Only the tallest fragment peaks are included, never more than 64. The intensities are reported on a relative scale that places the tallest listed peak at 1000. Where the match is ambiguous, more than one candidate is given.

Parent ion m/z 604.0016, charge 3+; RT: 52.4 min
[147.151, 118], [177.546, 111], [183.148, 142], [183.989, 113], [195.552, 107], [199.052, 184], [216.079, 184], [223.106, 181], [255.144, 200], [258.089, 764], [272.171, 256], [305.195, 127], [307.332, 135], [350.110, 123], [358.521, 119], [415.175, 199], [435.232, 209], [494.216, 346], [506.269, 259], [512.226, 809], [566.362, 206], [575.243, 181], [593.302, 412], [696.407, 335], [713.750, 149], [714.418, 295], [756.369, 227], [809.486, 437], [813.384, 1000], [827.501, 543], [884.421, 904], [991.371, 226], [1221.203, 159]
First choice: EFKPLVLVAGYSAYPR
Estimated confidence: 99%
Also possible: none found
Modified residues: none; Chemical formula: C87H132N20O22; Calculated mass: 1808.9825 Da; Error: +0.3 ppm; Share of listed intensity explained: 52%; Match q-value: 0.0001; Protein: Serine hydroxymethyltransferase (glyA, A0R2V7)
Peak annotations: y2-NH3 255.144 | y2 272.171 | y3 435.232 | y4 506.269 | y5 593.302 | b6-H2O 696.407 | b6 714.418 | y6 756.369 | b7-H2O 809.486 | y7 813.384 | b7 827.501 | y8 884.421

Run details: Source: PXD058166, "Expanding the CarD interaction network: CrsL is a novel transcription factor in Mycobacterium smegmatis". Species: Mycolicibacterium smegmatis. Sample details: material: cells; genotype: ApeB-FLAG; treatment: anhydrotetracycline induction; dose: 10 ng/mL anhydrotetracycline; time: stationary phase (24 h); medium: Middlebrook 7H9 with 0.2% glycerol and 0.05% Tween 80; extract: anti-FLAG immunoprecipitation eluate. Digestion: trypsin. Precursors were fragmented using HCD; instrument: Orbitrap Fusion Lumos.